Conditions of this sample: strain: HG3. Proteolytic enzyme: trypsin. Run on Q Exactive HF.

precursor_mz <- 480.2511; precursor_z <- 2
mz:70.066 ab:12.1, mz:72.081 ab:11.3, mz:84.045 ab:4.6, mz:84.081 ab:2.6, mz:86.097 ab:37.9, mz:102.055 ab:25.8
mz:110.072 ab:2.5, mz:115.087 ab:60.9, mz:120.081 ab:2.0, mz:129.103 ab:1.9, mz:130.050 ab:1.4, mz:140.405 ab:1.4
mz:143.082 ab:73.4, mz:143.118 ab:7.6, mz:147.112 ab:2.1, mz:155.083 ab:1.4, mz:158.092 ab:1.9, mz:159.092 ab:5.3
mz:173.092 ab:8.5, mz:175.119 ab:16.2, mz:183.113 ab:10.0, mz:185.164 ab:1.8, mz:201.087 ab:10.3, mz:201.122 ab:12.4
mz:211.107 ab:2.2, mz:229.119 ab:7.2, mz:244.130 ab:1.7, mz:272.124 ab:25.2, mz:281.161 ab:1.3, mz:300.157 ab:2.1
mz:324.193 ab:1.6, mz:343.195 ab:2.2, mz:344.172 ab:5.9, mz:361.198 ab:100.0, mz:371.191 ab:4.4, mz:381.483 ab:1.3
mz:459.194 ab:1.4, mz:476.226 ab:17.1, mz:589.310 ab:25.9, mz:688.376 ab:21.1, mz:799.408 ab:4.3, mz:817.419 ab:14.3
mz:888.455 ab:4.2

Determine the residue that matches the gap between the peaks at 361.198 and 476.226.
The spacing of 115.028 matches aspartate (D), whose residue mass is 115.027.

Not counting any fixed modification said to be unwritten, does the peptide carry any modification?
No reportable modification.

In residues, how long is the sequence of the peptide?
8 residues long.

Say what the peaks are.
361.20  y2
143.08  b2
115.09  a2
86.10  immonium L/I
589.31  y4
102.06  immonium E
272.12  b3
688.38  y5
476.23  y3
175.12  y1
817.42  y6
201.12  internal EV-CO
72.08  immonium V
201.09  internal AE
173.09  internal AE-CO
229.12  internal EV
344.17  y2-NH3
159.09  immonium W
84.05  immonium E-H2O
371.19  b4
799.41  y6-H2O
888.46  y7
211.11  internal EV-H2O
343.20  a4
300.16  internal AEV
158.09  y1-NH3
244.13  a3
459.19  y3-NH3

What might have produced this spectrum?
1. AAEVLDWR | near certain, 99%

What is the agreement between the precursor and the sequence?
The m/z should be 480.2509 in theory, so the error is +0.4 ppm.

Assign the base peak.
Peak at m/z 361.198, assigned y2: the last 2 residues (WR), charge 1+.

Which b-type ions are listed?
b2, b3 and b4.

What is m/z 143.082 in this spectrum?
m/z 143.082 corresponds to b2, i.e. the first 2 residues (AA), charge 1+.